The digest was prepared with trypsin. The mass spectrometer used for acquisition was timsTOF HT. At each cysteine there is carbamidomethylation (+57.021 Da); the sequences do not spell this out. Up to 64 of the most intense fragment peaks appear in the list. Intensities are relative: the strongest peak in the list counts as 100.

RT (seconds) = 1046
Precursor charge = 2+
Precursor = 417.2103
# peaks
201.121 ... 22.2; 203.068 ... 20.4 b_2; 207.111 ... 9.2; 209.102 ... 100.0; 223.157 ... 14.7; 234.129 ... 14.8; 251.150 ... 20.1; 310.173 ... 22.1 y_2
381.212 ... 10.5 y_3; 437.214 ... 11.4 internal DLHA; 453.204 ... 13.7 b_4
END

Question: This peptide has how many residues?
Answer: It contains 7 residues.

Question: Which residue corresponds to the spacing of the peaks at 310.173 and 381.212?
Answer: gap=71.039; residue=alanine (A); residue mass=71.037

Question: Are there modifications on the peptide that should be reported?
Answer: No, none to report.

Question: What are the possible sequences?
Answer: SDLHAYK
Probability: 0.95

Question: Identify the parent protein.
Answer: Hemoglobin subunit alpha (HBA, P60529, Canis lupus), residues 84 to 90 (shared; other genes: 10).